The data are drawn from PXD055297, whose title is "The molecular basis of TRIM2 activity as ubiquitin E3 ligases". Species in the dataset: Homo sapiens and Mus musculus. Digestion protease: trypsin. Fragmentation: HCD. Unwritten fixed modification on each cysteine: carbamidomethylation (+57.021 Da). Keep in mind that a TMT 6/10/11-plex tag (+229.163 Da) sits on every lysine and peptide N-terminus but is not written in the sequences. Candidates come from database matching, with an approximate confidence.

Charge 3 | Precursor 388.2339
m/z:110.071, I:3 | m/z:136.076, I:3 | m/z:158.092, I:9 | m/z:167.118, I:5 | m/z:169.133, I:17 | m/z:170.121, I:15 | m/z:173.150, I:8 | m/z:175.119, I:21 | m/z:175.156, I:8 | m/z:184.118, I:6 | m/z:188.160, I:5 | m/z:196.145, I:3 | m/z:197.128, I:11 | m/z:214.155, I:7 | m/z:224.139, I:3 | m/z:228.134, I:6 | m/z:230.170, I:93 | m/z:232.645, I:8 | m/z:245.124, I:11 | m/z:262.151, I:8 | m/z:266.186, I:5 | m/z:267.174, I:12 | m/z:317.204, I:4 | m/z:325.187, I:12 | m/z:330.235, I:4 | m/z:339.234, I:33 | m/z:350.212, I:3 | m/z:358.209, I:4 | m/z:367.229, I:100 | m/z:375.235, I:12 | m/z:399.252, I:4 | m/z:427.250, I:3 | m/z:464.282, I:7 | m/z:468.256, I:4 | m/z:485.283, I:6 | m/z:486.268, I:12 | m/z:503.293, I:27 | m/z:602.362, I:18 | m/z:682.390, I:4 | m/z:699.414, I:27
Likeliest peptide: HPPVQLSR, near certain, 99%
Chemical formula: C49[13C]4H88N15[15N]O13
Error: -1.9 ppm
Intensity explained: 83%
Cleavages seen: 7 of 7
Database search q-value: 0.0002
Source protein: Procollagen galactosyltransferase 1 (Colgalt1, Q8K297)
Protein positions: 314-321
Order taken from the database: none
Fragment matches: 175.12 = y1; 262.15 = y2; 375.24 = y3; 503.29 = y4; 602.36 = y5; 699.41 = y6; 350.21 = y6^2+; 367.23 = b1; 184.12 = b1^2+; 464.28 = b2; 232.65 = b2^2+; 158.09 = y1-17; 245.12 = y2-17; 358.21 = y3-17; 485.28 = y4-18; 486.27 = y4-17; 682.39 = y6-17; 339.23 = a1; 169.13 = internal PV-28; 197.13 = internal PV; 228.13 = internal VQ; 325.19 = internal PVQ; 110.07 = immonium H; 230.17 = whole tag